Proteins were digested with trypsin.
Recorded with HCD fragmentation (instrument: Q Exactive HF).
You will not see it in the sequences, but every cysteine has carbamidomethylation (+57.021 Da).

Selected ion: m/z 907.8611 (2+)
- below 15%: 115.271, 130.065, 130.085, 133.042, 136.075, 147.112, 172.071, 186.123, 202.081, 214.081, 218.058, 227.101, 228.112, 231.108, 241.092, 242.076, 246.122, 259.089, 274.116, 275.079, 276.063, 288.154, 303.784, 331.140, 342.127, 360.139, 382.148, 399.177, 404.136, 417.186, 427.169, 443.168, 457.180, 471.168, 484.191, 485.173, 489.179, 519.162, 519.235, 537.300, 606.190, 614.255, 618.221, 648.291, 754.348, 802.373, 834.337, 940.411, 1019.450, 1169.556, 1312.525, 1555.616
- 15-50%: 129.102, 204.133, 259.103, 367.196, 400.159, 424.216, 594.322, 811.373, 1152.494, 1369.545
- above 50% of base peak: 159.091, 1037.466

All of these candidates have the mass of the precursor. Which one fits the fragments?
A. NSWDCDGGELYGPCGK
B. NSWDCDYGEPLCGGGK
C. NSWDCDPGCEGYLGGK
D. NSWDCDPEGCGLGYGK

Best fit: D
Matched ions (b and y): 7 for A, 7 for B, 10 for C and 14 for D.

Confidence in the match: very strong, 99%
Peak labels:
y1-H2O	129.102
y1-NH3	130.085
immonium C(cam)	133.042
immonium Y	136.075
y1	147.112
immonium W	159.091
y2-H2O	186.123
b2	202.081
y2	204.133
int. GC	218.058
int. PE	227.101
int. SW-CO	246.122
int. SW	274.116
int. GCG	275.079
int. DC	276.063
int. CGL	331.140
int. DPE	342.127
y3	367.196
y4	424.216
b4-H2O	485.173
y10 2+	519.235
y5	537.300
y6	594.322
int. PEGCGL	614.255
y7	754.348
y8	811.373
y9	940.411
y10-H2O	1019.450
y10	1037.466
y11	1152.494
y12	1312.525